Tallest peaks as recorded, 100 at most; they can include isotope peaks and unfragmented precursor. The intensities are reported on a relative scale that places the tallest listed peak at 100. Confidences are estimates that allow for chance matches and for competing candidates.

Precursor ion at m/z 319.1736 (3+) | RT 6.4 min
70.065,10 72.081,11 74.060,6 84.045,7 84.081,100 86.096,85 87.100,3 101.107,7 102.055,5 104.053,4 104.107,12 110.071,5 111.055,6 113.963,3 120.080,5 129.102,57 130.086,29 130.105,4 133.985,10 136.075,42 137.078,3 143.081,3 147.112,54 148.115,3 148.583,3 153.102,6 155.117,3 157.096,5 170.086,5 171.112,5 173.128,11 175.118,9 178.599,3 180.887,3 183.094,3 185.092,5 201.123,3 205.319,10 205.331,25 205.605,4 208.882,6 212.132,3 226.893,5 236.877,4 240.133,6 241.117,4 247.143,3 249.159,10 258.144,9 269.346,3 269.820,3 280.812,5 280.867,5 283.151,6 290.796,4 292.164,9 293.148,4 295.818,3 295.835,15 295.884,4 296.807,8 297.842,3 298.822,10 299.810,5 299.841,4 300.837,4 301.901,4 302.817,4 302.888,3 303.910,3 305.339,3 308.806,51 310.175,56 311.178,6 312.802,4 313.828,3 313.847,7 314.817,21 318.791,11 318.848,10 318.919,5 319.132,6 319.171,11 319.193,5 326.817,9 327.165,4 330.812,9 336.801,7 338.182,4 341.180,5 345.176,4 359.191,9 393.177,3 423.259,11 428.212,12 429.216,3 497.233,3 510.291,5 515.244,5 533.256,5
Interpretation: KETSSLYK (confidence 0.99)
Molecular formula: C42H70N10O15
Monoisotopic mass: 954.5022 Da
Matched intensity: 55%
Bond coverage: 6 of 7
Source protein: Protein NipSnap homolog 2 (Nipsnap2, O55126)
Organism: Mus musculus
Neutral mass: 954.499 Da
Order not fixed by the main ion series: K1-E2
Peak annotations: y1++ at 74.060; imm E-H2O at 84.045; imm K-NH3 at 84.081; imm L/I at 86.096; imm L/I isotope at 87.100; a1 at 101.107; imm E at 102.055; y1-H2O at 129.102; y1-NH3 at 130.086; y1-H2O isotope at 130.105; imm Y at 136.075; imm Y isotope at 137.078; y1 at 147.112; y1 isotope at 148.115; y3++ at 212.132; b2-H2O at 240.133; b2-NH3 at 241.117; b2 at 258.144; y2-H2O at 292.164; y2-NH3 at 293.148; y2 at 310.175; y2 isotope at 311.178; precursor+++ at 319.171; b3-H2O at 341.180; b3 at 359.191; y3 at 423.259; b4-H2O at 428.212; b4-H2O isotope at 429.216; y4 at 510.291; b5-H2O at 515.244; b5 at 533.256

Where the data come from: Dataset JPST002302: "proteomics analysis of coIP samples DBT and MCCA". The specimen is from Mus musculus. Experimental condition: genotype: wild type; treatment: anti-DBT antibody pull-down. Peptides were produced with trypsin as the protease. Measured on Q Exactive (HCD).